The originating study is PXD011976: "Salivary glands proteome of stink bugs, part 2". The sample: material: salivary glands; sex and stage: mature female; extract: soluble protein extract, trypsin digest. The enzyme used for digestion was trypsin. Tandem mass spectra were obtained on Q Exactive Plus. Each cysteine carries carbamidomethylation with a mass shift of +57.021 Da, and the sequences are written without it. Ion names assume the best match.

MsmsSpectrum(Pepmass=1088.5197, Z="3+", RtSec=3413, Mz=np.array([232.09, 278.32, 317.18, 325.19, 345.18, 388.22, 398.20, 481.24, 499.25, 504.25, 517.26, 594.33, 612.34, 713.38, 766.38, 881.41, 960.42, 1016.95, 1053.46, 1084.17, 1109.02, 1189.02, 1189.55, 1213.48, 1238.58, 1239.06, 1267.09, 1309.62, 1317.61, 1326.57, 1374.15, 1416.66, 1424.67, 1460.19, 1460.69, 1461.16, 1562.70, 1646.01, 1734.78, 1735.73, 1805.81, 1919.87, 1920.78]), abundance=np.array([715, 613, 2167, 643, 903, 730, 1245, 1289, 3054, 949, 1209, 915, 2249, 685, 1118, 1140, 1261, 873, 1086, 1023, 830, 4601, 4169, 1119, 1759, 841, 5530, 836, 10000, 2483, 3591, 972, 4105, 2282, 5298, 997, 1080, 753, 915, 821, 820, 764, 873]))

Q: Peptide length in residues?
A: Residue count: 32.

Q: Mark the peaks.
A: 232.09 (b3), 317.18 (a4), 345.18 (b4), 398.20 (b5-H2O), 499.25 (b6-H2O), 504.25 (y5), 517.26 (b6), 612.34 (b7-H2O), 713.38 (b8-H2O), 766.38 (y7), 881.41 (y8), 960.42 (y18^2+), 1016.95 (y19^2+), 1053.46 (y10), 1109.02 (y21^2+), 1189.02 (y22^2+), 1213.48 (y11), 1238.58 (y23^2+), 1267.09 (y24^2+), 1317.61 (y25^2+), 1326.57 (y12), 1374.15 (y26^2+), 1424.67 (y27^2+), 1460.19 (y28^2+), 1460.69 (y28^2+ 13C), 1562.70 (y14), 1734.78 (y16), 1805.81 (y17), 1919.87 (y18)

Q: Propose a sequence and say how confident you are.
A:
#1 SSGLATITGVCALLNAGDHVICGDDVYGGTNR - very high

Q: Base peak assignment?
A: m/z 1317.61, ion y25^2+, the last 25 residues (TGVCALLNAGDHVICGDDVYGGTNR), charge 2+.

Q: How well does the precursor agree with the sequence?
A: With a calculated m/z of 1088.5188, the error comes to +0.8 ppm.